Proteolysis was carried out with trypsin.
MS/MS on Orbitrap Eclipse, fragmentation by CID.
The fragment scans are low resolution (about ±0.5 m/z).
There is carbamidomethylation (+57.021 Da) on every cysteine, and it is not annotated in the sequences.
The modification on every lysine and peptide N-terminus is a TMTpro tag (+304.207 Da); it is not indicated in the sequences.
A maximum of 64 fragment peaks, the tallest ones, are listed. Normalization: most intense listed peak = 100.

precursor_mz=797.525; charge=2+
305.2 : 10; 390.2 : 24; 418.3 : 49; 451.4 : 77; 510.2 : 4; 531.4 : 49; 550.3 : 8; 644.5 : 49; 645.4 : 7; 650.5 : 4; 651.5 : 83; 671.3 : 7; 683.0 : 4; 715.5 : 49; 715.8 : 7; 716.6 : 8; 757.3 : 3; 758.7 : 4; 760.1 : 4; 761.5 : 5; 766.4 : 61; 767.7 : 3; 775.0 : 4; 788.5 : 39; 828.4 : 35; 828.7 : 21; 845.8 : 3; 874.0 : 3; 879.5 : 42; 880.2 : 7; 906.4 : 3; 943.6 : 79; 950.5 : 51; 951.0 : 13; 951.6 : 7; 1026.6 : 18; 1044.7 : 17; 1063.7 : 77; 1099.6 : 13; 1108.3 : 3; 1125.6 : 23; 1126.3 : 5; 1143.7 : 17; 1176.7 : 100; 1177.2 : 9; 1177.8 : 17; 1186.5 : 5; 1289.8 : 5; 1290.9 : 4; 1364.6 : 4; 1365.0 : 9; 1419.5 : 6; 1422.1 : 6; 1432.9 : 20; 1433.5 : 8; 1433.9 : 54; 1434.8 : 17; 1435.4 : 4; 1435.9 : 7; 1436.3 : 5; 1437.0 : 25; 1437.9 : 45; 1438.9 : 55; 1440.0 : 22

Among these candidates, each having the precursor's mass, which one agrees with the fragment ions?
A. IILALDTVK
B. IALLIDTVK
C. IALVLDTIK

A
Count of matched b and y ions: 16 for A, 12 for B and 4 for C.

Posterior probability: 99%
Peak labels:
ion	m/z
y1	451.4
y2	550.3
y3	651.5
y4	766.4
y5	879.5
y6	950.5
y7	1063.7
y8	1176.7
b1	418.3
b2	531.4
b3	644.5
b4	715.5
b5	828.4
b6	943.6
b7	1044.7
b8	1143.7
b7-H2O	1026.6
b8-H2O	1125.6
a1	390.2
p-H2O 2+	788.5
b3 iso1	645.4